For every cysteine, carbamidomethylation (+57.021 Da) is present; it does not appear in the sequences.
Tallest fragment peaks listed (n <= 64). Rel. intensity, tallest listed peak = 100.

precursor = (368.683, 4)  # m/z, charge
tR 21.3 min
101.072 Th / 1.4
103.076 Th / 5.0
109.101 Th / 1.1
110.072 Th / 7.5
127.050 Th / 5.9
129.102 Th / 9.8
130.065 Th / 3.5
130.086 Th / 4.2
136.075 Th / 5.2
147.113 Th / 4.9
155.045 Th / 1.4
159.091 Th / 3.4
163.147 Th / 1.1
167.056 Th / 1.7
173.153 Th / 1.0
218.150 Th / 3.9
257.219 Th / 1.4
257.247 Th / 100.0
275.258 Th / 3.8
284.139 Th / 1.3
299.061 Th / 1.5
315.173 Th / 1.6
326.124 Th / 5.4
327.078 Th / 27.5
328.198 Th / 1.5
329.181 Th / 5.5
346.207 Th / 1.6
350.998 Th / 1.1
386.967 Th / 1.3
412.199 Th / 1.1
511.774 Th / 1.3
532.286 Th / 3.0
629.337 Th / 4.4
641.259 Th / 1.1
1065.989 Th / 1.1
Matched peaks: Imm-Q (101.072) | Imm-H (110.072) | y1-H2O (129.102) | y1-NH3 (130.086) | Imm-Y (136.075) | y1 (147.113) | b2-NH3 (155.045) | Imm-W (159.091) | y2 (218.150) | y5^2 (315.173) | y3-H2O (328.198) | y3-NH3 (329.181) | y3 (346.207) | int(QPW) (412.199) | y8^2 (511.774) | y4 (532.286) | y5 (629.337)
Putative peptide: GNDYHKQPWQAK - confident
PTMs: none
Elemental formula: C66H94N20O19
Backbone bonds with an ion: 6 of 11
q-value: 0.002
Residues the ladder does not order: G1-Y4, H5-Q7

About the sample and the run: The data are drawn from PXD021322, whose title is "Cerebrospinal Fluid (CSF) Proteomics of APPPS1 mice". Material from Mus musculus was analysed. enzyme=trypsin. Fragmentation was carried out by HCD, with Q Exactive as the instrument.